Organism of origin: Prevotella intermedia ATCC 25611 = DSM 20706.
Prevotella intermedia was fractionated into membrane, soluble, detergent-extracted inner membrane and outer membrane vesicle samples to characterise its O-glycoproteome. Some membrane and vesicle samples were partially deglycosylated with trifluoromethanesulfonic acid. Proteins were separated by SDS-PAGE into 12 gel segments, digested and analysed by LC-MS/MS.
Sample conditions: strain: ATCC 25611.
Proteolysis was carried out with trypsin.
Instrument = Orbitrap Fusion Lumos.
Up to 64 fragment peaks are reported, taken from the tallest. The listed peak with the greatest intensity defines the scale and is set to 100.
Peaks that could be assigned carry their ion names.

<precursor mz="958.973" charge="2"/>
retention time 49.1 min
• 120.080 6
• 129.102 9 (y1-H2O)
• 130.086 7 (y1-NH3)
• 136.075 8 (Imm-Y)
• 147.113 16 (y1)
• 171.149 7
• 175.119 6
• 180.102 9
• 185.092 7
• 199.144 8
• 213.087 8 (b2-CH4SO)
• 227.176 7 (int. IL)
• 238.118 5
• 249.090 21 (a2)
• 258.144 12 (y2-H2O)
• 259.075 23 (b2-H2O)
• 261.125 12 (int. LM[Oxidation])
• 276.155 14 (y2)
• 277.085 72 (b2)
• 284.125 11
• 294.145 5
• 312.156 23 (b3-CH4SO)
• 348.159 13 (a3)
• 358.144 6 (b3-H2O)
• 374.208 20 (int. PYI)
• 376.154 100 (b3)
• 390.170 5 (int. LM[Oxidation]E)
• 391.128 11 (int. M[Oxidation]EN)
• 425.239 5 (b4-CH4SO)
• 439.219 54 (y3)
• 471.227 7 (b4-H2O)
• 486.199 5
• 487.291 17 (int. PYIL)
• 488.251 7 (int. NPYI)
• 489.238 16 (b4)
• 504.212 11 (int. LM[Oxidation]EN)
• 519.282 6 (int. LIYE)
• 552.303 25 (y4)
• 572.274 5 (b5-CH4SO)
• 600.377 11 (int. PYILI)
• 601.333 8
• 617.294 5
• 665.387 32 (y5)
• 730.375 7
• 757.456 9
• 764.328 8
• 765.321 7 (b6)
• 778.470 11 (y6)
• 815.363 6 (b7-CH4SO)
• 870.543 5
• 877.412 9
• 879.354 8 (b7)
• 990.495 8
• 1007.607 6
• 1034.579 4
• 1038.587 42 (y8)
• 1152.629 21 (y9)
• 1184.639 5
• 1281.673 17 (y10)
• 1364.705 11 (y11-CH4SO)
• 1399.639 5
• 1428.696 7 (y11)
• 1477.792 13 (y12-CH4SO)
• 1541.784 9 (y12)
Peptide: M[Oxidation]EVLM[Oxidation]ENPYILIYEK (firm)
Modified residues: oxidation on M1 and oxidation on M5; Elemental formula: C87H137N17O27S2; Monoisotopic mass: 1915.9311 Da; Intensity explained: 83%; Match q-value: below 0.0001; Residues the ladder does not order: M1-E2, P8-Y9